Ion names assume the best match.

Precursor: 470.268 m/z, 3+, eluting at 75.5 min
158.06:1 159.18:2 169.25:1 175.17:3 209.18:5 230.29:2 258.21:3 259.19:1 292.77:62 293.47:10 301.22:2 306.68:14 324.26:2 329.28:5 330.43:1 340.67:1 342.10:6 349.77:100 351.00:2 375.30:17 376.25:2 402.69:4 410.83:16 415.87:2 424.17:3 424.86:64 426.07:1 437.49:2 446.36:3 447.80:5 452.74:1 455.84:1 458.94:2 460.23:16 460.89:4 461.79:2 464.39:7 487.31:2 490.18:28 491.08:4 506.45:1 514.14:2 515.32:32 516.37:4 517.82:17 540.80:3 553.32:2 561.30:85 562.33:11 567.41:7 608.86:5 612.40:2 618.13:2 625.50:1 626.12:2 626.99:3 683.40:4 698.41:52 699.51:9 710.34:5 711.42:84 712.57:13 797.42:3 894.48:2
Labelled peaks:
  175.17 y1+
  306.68 b3++
  329.28 b1+
  349.77 y6++
  375.30 y3+
  376.25 y3+ 13C
  424.86 b5++
  447.80 y8++
  460.23 b6++
  490.18 y4+
  491.08 y4+ 13C
  515.32 b2+
  516.37 b2+ 13C
  517.82 b7++
  540.80 y9++
  561.30 y5+
  562.33 y5+ 13C
  567.41 b8++
  608.86 b9-H2O++
  612.40 b3+
  683.40 a4+
  698.41 y6+
  699.51 y6+ 13C
  711.42 b4+
  712.57 b4+ 13C
  797.42 y7+
  894.48 y8+
Best hit: [+229.1629]-VWPVHADVTR 99%
Mods: a TMT 6/10/11-plex tag on the N-terminus; Matched intensity: 78%; Organism: Paratrimastix pyriformis; Observed mass: 1407.782 Da; Residues whose order the peaks leave open: none

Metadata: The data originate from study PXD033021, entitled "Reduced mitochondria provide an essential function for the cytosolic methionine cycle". The biological material was derived from Paratrimastix pyriformis. Experimental condition: material: cells; tmt channels: differential centrifugation subcellular fractions (LOPIT). Protease for the digest: trypsin. Fragmentation by CID; spectra measured on Orbitrap Fusion. MS2 resolution: low (0.5 m/z tolerance).